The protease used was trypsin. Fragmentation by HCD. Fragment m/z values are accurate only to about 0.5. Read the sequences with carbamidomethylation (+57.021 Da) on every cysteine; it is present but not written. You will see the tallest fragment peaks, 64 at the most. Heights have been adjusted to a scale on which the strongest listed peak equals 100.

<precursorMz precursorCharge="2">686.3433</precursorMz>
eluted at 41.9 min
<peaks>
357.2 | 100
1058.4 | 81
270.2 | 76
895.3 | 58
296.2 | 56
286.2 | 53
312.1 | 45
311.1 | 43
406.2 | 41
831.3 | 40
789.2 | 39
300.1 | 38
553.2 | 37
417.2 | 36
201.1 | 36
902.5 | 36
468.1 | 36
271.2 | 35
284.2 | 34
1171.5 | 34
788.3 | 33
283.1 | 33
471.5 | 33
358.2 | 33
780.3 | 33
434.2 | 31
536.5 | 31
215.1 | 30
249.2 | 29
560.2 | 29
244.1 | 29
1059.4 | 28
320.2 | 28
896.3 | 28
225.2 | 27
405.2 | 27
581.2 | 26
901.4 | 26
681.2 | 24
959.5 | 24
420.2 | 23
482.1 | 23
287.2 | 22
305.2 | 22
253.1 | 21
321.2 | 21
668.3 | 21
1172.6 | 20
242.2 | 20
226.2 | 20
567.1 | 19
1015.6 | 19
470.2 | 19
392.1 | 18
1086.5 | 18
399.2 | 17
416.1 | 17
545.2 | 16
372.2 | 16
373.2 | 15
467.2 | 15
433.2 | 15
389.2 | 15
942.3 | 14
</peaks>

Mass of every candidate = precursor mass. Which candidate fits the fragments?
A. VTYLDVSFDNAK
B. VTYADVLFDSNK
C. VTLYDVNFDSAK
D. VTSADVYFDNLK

(C)
b and y ions matched: 5 for A, 2 for B, 9 for C and 2 for D.

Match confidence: 0.99
Peak assignments: y3 (305.2), y4 (420.2), y5 (567.1), y6 (681.2), y7 (780.3), y8 (895.3), y9 (1058.4), y10 (1171.5), b2 (201.1), b3-H2O (296.2), a3 (286.2), y8 isotope (896.3), y9 isotope (1059.4), y10 isotope (1172.6)